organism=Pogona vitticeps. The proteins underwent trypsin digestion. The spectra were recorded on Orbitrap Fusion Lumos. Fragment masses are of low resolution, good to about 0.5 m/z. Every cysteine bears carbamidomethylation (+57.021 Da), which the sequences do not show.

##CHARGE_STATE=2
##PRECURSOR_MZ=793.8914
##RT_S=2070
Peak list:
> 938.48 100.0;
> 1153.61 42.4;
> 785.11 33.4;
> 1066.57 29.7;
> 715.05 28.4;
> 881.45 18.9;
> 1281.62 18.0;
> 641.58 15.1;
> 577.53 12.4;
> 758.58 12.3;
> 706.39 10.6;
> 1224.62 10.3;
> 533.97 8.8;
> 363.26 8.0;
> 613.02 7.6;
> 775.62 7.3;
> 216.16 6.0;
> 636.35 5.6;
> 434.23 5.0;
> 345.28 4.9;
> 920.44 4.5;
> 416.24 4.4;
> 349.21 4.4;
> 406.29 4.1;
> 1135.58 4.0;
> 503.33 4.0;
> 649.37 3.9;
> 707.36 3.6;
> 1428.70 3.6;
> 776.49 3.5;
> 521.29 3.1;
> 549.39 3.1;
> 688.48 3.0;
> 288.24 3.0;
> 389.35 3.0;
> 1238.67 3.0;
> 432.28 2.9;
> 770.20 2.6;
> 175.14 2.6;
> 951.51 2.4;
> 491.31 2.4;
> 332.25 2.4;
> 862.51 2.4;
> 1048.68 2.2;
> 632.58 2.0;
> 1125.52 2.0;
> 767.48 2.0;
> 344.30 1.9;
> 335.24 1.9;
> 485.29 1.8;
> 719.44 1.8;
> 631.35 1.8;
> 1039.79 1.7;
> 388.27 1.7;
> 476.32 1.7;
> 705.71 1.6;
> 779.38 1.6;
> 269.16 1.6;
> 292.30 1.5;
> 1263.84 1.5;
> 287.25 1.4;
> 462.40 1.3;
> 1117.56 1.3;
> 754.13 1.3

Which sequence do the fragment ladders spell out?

Precursor m/z 793.8914, charge 2+, neutral mass 1585.768 Da.

y ladder from the C-terminus, baseline water + proton = 19.018:
y1 175.14: +156.12 = R
y3 349.21: +174.07 = a gap consistent with S + S
y5 549.39: +200.18 = possibly A + E, or L/I + S, or T + V
y6 636.35: +86.96 = S
y7 707.36: +71.01 = A
y9 881.45: +174.09 = a gap consistent with S + S
y10 938.48: +57.03 = G
y11 1066.57: +128.09 = K/Q
y12 1153.61: +87.04 = S
y13 1224.62: +71.01 = A
y14 1281.62: +57.00 = G
y15 1428.70: +147.08 = F
Beyond the last y ion, up to the whole peptide (MH+): 158.08 = possibly A + S, or G + T

Stepping through the b ions from the N-terminus, beginning from a proton (1.007):
b? 363.26: +362.25 = a stretch of undetermined residues
b? 434.23: +70.97 = A
b? 521.29: +87.06 = S
b? 649.37: +128.08 = K/Q
b? 706.39: +57.02 = G
b? 951.51: +245.12 = possibly M + N
b? 1125.52: +174.01 = a gap consistent with S + S
b? 1238.67: +113.15 = L/I
From the final b ion to the full peptide (MH+, water subtracted): 330.09 = a stretch of undetermined residues

From b 1125.52, y 549.39 and the neutral mass: 87.13 = S

So far the sequence reads <gap 158.08>FGAS(K/Q)G<gap 174.09>ASSL<gap 174.07>R, with masses in place of the unread parts. L is written for L/I.

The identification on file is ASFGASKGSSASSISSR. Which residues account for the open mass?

AS accounts for the 158.08 gap (calc. 158.069).
SS accounts for the 174.09 gap (calc. 174.064).
SS accounts for the 174.07 gap (calc. 174.064).
Calculated mass 1585.770 Da; observed 1585.768 Da.

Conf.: very strong, 99%
Peaks accounted for: 175.14 -> y1, 349.21 -> y3, 549.39 -> y5, 636.35 -> y6, 707.36 -> y7, 881.45 -> y9, 938.48 -> y10, 1066.57 -> y11, 533.97 -> y11++, 1153.61 -> y12, 577.53 -> y12++, 1224.62 -> y13, 613.02 -> y13++, 1281.62 -> y14, 641.58 -> y14++, 1428.70 -> y15, 715.05 -> y15++, 758.58 -> y16++, 363.26 -> b4, 434.23 -> b5, 521.29 -> b6, 649.37 -> b7, 706.39 -> b8, 951.51 -> b11, 1125.52 -> b13, 1238.67 -> b14, 332.25 -> y3-NH3, 920.44 -> y10-H2O, 1048.68 -> y11-H2O, 1135.58 -> y12-H2O, 288.24 -> b3-H2O, 416.24 -> b5-H2O, 503.33 -> b6-H2O, 631.35 -> b7-H2O, 688.48 -> b8-H2O, 862.51 -> b10-H2O, 406.29 -> a5, 785.11 -> precursor-H2O++